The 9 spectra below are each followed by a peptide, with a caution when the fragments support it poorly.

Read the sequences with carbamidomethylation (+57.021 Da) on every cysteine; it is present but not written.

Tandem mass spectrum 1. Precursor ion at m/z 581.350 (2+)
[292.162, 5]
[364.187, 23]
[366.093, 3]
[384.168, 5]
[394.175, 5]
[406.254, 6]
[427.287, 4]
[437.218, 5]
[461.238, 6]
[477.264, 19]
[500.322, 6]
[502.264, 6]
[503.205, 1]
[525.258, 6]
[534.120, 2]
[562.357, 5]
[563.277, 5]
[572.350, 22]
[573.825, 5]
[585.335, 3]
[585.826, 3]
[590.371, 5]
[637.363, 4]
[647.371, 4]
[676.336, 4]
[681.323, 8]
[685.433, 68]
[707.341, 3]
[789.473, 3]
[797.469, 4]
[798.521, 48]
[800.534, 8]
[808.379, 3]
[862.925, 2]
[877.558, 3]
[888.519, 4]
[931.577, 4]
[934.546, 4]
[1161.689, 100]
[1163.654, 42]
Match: YK(+72.02)LLGGLAVR
Confidence: leaning
Fragment ions:
[292.162, 5] (?)
[364.187, 23] (b2+)
[366.093, 3] (?)
[384.168, 5] (?)
[394.175, 5] (?)
[406.254, 6] (?)
[427.287, 4] (int. K(+72.02)LL)
[437.218, 5] (?)
[461.238, 6] (?)
[477.264, 19] (b3+)
[500.322, 6] (?)
[502.264, 6] (?)
[503.205, 1] (?)
[525.258, 6] (?)
[534.120, 2] (?)
[562.357, 5] (?)
[563.277, 5] (?)
[572.350, 22] (y6+)
[573.825, 5] (?)
[585.335, 3] (?)
[585.826, 3] (?)
[590.371, 5] (?)
[637.363, 4] (?)
[647.371, 4] (b5+)
[676.336, 4] (?)
[681.323, 8] (?)
[685.433, 68] (y7+)
[707.341, 3] (?)
[789.473, 3] (?)
[797.469, 4] (?)
[798.521, 48] (y8+)
[800.534, 8] (?)
[808.379, 3] (?)
[862.925, 2] (?)
[877.558, 3] (?)
[888.519, 4] (b8+)
[931.577, 4] (?)
[934.546, 4] (?)
[1161.689, 100] (prec+)
[1163.654, 42] (?)

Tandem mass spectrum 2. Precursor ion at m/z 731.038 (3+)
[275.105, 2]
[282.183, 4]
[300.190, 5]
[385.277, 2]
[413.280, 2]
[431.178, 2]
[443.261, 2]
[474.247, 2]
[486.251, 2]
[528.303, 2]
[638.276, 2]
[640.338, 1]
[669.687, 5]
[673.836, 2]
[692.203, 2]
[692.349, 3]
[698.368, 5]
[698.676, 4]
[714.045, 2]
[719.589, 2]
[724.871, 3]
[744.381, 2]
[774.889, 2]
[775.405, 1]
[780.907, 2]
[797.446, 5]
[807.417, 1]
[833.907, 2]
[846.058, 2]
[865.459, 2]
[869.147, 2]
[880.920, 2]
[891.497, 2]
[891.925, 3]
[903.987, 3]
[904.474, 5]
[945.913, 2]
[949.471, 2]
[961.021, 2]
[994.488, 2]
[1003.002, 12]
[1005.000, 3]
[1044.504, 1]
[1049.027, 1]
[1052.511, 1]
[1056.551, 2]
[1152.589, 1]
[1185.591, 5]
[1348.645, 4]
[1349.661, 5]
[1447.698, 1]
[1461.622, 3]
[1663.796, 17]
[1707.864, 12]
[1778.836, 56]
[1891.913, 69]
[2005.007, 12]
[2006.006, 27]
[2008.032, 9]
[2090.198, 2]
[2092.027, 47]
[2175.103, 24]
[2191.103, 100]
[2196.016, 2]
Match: VSLLDDTVYECVVEK(+86.04)HAK
Confidence: fairly confident
PTMs: hydroxyisobutyrylation on K15
Bonds covered: 11 of 17
Fragment ions:
[275.105, 2] (?)
[282.183, 4] (b3-H2O+)
[300.190, 5] (b3+)
[385.277, 2] (?)
[413.280, 2] (b4+)
[431.178, 2] (int. DDTV)
[443.261, 2] (?)
[474.247, 2] (?)
[486.251, 2] (?)
[528.303, 2] (b5+)
[638.276, 2] (?)
[640.338, 1] (?)
[669.687, 5] (?)
[673.836, 2] (?)
[692.203, 2] (?)
[692.349, 3] (?)
[698.368, 5] (?)
[698.676, 4] (?)
[714.045, 2] (?)
[719.589, 2] (?)
[724.871, 3] (?)
[744.381, 2] (b7+)
[774.889, 2] (y12++)
[775.405, 1] (?)
[780.907, 2] (?)
[797.446, 5] (y6+)
[807.417, 1] (?)
[833.907, 2] (?)
[846.058, 2] (?)
[865.459, 2] (?)
[869.147, 2] (?)
[880.920, 2] (y14-H2O++)
[891.497, 2] (?)
[891.925, 3] (?)
[903.987, 3] (?)
[904.474, 5] (?)
[945.913, 2] (?)
[949.471, 2] (?)
[961.021, 2] (?)
[994.488, 2] (y16-NH3++)
[1003.002, 12] (y16++)
[1005.000, 3] (?)
[1044.504, 1] (?)
[1049.027, 1] (?)
[1052.511, 1] (?)
[1056.551, 2] (y8+)
[1152.589, 1] (?)
[1185.591, 5] (y9+)
[1348.645, 4] (y10+)
[1349.661, 5] (?)
[1447.698, 1] (y11+)
[1461.622, 3] (?)
[1663.796, 17] (y13+)
[1707.864, 12] (?)
[1778.836, 56] (y14+)
[1891.913, 69] (y15+)
[2005.007, 12] (y16+)
[2006.006, 27] (y16+ isotope)
[2008.032, 9] (?)
[2090.198, 2] (?)
[2092.027, 47] (y17+)
[2175.103, 24] (?)
[2191.103, 100] (prec+)
[2196.016, 2] (?)

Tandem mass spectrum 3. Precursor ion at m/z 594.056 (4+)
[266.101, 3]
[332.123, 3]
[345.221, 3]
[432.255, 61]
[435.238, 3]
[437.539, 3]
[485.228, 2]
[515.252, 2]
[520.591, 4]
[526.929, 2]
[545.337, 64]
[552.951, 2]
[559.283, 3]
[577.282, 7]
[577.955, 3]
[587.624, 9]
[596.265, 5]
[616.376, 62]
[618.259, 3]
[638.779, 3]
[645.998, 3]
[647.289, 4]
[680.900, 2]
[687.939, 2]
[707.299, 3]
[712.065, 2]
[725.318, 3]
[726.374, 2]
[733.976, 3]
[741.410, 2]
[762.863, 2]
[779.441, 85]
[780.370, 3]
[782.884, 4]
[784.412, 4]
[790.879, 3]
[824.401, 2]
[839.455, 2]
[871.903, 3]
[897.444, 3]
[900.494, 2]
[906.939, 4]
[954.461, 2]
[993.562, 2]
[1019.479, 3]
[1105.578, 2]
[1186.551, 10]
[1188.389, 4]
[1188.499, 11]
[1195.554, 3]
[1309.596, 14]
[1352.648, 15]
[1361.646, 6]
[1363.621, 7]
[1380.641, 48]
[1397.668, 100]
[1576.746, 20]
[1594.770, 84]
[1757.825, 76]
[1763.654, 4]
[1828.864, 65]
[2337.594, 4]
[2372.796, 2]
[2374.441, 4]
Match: EHLTDEDKLNNAK(+86.04)YAISVAR
Confidence: fairly confident
PTMs: hydroxyisobutyrylation on K13
Bonds covered: 9 of 19
Fragment ions:
[266.101, 3] (?)
[332.123, 3] (?)
[345.221, 3] (y3+)
[432.255, 61] (y4+)
[435.238, 3] (?)
[437.539, 3] (?)
[485.228, 2] (?)
[515.252, 2] (?)
[520.591, 4] (?)
[526.929, 2] (?)
[545.337, 64] (y5+)
[552.951, 2] (?)
[559.283, 3] (?)
[577.282, 7] (?)
[577.955, 3] (?)
[587.624, 9] (?)
[596.265, 5] (b5+)
[616.376, 62] (y6+)
[618.259, 3] (?)
[638.779, 3] (?)
[645.998, 3] (?)
[647.289, 4] (?)
[680.900, 2] (?)
[687.939, 2] (?)
[707.299, 3] (b6-H2O+)
[712.065, 2] (?)
[725.318, 3] (?)
[726.374, 2] (?)
[733.976, 3] (?)
[741.410, 2] (?)
[762.863, 2] (?)
[779.441, 85] (y7+)
[780.370, 3] (?)
[782.884, 4] (?)
[784.412, 4] (?)
[790.879, 3] (?)
[824.401, 2] (?)
[839.455, 2] (?)
[871.903, 3] (?)
[897.444, 3] (?)
[900.494, 2] (?)
[906.939, 4] (?)
[954.461, 2] (?)
[993.562, 2] (y8+)
[1019.479, 3] (?)
[1105.578, 2] (?)
[1186.551, 10] (?)
[1188.389, 4] (?)
[1188.499, 11] (?)
[1195.554, 3] (b10+)
[1309.596, 14] (b11+)
[1352.648, 15] (?)
[1361.646, 6] (?)
[1363.621, 7] (b12-NH3+)
[1380.641, 48] (b12+)
[1397.668, 100] (?)
[1576.746, 20] (b13-H2O+)
[1594.770, 84] (b13+)
[1757.825, 76] (b14+)
[1763.654, 4] (?)
[1828.864, 65] (b15+)
[2337.594, 4] (?)
[2372.796, 2] (?)
[2374.441, 4] (?)

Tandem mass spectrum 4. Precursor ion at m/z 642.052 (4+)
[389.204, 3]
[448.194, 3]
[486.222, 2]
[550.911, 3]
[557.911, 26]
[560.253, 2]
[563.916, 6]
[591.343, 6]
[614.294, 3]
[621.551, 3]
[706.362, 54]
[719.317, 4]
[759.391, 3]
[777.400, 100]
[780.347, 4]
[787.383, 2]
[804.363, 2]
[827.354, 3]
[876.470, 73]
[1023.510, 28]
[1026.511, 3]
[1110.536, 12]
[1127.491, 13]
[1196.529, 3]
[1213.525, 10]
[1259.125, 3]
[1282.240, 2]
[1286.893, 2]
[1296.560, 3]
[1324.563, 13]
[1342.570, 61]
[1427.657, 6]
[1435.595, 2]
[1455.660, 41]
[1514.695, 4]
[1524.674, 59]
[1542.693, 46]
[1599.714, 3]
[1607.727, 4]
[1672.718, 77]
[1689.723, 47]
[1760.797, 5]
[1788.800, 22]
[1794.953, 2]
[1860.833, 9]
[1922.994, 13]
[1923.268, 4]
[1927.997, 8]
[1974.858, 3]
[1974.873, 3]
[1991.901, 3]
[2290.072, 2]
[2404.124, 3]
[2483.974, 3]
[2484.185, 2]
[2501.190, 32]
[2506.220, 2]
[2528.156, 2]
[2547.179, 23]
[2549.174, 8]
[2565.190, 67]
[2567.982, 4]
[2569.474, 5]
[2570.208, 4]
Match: VHTVRDEECSELSM(+15.99)VADK(+86.04)TEK
Confidence: fairly confident
PTMs: oxidation on M14 and hydroxyisobutyrylation on K18
Bonds covered: 10 of 20
Fragment ions:
[389.204, 3] (y6++)
[448.194, 3] (b11+++)
[486.222, 2] (?)
[550.911, 3] (?)
[557.911, 26] (?)
[560.253, 2] (?)
[563.916, 6] (b14+++)
[591.343, 6] (y4+)
[614.294, 3] (?)
[621.551, 3] (?)
[706.362, 54] (y5+)
[719.317, 4] (b12-H2O++)
[759.391, 3] (y6-H2O+)
[777.400, 100] (y6+)
[780.347, 4] (?)
[787.383, 2] (?)
[804.363, 2] (?)
[827.354, 3] (?)
[876.470, 73] (y7+)
[1023.510, 28] (y8+)
[1026.511, 3] (?)
[1110.536, 12] (y9+)
[1127.491, 13] (?)
[1196.529, 3] (?)
[1213.525, 10] (b10+)
[1259.125, 3] (?)
[1282.240, 2] (?)
[1286.893, 2] (?)
[1296.560, 3] (?)
[1324.563, 13] (b11-H2O+)
[1342.570, 61] (b11+)
[1427.657, 6] (a12+)
[1435.595, 2] (?)
[1455.660, 41] (b12+)
[1514.695, 4] (a13+)
[1524.674, 59] (b13-H2O+)
[1542.693, 46] (b13+)
[1599.714, 3] (y13+)
[1607.727, 4] (?)
[1672.718, 77] (b14-NH3+)
[1689.723, 47] (b14+)
[1760.797, 5] (a15+)
[1788.800, 22] (b15+)
[1794.953, 2] (?)
[1860.833, 9] (?)
[1922.994, 13] (?)
[1923.268, 4] (?)
[1927.997, 8] (?)
[1974.858, 3] (b17+)
[1974.873, 3] (?)
[1991.901, 3] (?)
[2290.072, 2] (b19+)
[2404.124, 3] (?)
[2483.974, 3] (?)
[2484.185, 2] (?)
[2501.190, 32] (?)
[2506.220, 2] (?)
[2528.156, 2] (?)
[2547.179, 23] (?)
[2549.174, 8] (?)
[2565.190, 67] (prec+)
[2567.982, 4] (?)
[2569.474, 5] (?)
[2570.208, 4] (?)

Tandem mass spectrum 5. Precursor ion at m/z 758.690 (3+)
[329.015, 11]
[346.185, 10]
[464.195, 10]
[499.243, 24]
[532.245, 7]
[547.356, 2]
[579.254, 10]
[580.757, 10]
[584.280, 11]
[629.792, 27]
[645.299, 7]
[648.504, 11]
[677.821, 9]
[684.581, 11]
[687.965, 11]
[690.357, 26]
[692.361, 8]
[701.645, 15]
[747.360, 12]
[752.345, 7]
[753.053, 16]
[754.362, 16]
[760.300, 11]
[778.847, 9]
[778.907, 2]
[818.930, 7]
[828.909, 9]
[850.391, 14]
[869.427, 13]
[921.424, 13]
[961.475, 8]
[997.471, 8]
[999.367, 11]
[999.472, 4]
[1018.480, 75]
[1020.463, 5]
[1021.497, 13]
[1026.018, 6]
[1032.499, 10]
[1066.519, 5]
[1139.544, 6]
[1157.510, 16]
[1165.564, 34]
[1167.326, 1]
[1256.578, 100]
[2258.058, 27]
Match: HYYYK(+86.04)GVCVPACPPGTYR
Confidence: tentative
Fragment ions:
[329.015, 11] (?)
[346.185, 10] (?)
[464.195, 10] (b3+)
[499.243, 24] (b7++)
[532.245, 7] (?)
[547.356, 2] (?)
[579.254, 10] (b8++)
[580.757, 10] (?)
[584.280, 11] (?)
[629.792, 27] (?)
[645.299, 7] (?)
[648.504, 11] (?)
[677.821, 9] (?)
[684.581, 11] (?)
[687.965, 11] (?)
[690.357, 26] (y6+)
[692.361, 8] (?)
[701.645, 15] (?)
[747.360, 12] (?)
[752.345, 7] (?)
[753.053, 16] (?)
[754.362, 16] (?)
[760.300, 11] (?)
[778.847, 9] (?)
[778.907, 2] (?)
[818.930, 7] (?)
[828.909, 9] (?)
[850.391, 14] (y7+)
[869.427, 13] (?)
[921.424, 13] (y8+)
[961.475, 8] (?)
[997.471, 8] (b7+)
[999.367, 11] (?)
[999.472, 4] (?)
[1018.480, 75] (y9+)
[1020.463, 5] (?)
[1021.497, 13] (?)
[1026.018, 6] (?)
[1032.499, 10] (?)
[1066.519, 5] (?)
[1139.544, 6] (?)
[1157.510, 16] (b8+)
[1165.564, 34] (?)
[1167.326, 1] (?)
[1256.578, 100] (b9+)
[2258.058, 27] (?)

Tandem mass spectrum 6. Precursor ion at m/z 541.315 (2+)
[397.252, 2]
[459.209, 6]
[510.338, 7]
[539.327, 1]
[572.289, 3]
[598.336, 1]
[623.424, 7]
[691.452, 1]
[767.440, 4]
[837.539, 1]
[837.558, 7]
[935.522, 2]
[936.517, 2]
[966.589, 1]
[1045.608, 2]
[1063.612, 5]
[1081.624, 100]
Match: DEK(+86.04)ILHIK
Confidence: fairly confident
PTMs: hydroxyisobutyrylation on K3
Bonds covered: 6 of 7
Fragment ions:
[397.252, 2] (y3+)
[459.209, 6] (b3+)
[510.338, 7] (y4+)
[539.327, 1] (?)
[572.289, 3] (b4+)
[598.336, 1] (?)
[623.424, 7] (y5+)
[691.452, 1] (?)
[767.440, 4] (?)
[837.539, 1] (?)
[837.558, 7] (y6+)
[935.522, 2] (b7+)
[936.517, 2] (?)
[966.589, 1] (y7+)
[1045.608, 2] (?)
[1063.612, 5] (?)
[1081.624, 100] (prec+)

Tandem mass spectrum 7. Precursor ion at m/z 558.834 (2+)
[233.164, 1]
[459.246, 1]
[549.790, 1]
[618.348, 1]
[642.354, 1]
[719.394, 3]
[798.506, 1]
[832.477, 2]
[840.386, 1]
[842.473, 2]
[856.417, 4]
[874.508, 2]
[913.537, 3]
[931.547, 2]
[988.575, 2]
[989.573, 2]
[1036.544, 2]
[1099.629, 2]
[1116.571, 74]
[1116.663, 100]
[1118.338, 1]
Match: KGVITVK(+72.02)DGK
Confidence: tentative
Fragment ions:
[233.164, 1] (?)
[459.246, 1] (?)
[549.790, 1] (?)
[618.348, 1] (y5+)
[642.354, 1] (?)
[719.394, 3] (y6+)
[798.506, 1] (b7+)
[832.477, 2] (y7+)
[840.386, 1] (?)
[842.473, 2] (?)
[856.417, 4] (?)
[874.508, 2] (?)
[913.537, 3] (b8+)
[931.547, 2] (y8+)
[988.575, 2] (y9+)
[989.573, 2] (y9+ isotope)
[1036.544, 2] (?)
[1099.629, 2] (?)
[1116.571, 74] (?)
[1116.663, 100] (prec+)
[1118.338, 1] (?)

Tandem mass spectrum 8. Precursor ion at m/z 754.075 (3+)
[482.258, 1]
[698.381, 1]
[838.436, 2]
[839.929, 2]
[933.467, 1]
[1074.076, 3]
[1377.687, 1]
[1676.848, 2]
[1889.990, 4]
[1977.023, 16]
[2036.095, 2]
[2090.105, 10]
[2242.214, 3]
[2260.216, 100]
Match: IGISK(+86.04)SELVAMLEEEELRK
Confidence: tentative
Fragment ions:
[482.258, 1] (?)
[698.381, 1] (?)
[838.436, 2] (y14++)
[839.929, 2] (?)
[933.467, 1] (?)
[1074.076, 3] (y18++)
[1377.687, 1] (?)
[1676.848, 2] (?)
[1889.990, 4] (y15+)
[1977.023, 16] (y16+)
[2036.095, 2] (?)
[2090.105, 10] (y17+)
[2242.214, 3] (?)
[2260.216, 100] (prec+)

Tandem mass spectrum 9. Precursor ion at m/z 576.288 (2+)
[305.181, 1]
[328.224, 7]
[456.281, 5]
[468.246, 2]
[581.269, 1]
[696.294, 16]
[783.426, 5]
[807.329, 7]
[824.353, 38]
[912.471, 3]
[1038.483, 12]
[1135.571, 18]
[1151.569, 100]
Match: LK(+86.04)QDGDSFR
Confidence: fairly confident
PTMs: hydroxyisobutyrylation on K2
Bonds covered: 4 of 8
Fragment ions:
[305.181, 1] (?)
[328.224, 7] (b2+)
[456.281, 5] (b3+)
[468.246, 2] (?)
[581.269, 1] (y5+)
[696.294, 16] (y6+)
[783.426, 5] (?)
[807.329, 7] (y7-NH3+)
[824.353, 38] (y7+)
[912.471, 3] (?)
[1038.483, 12] (y8+)
[1135.571, 18] (?)
[1151.569, 100] (prec+)

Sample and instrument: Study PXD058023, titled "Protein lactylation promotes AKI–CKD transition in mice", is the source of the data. This sample is of Mus musculus origin. Kidney tissue ground in liquid nitrogen and lysed in 8 M urea with deacetylase inhibitors (NAM, TSA). Proteins reduced with DTT, alkylated with iodoacetamide and digested with trypsin. Lactyl-lysine peptides enriched, analysed by LC-MS/MS on a timsTOF Pro. Digestion enzyme: trypsin. MS/MS acquired on timsTOF Pro. Fragments with a clear isotope pattern were recalculated as singly charged ions.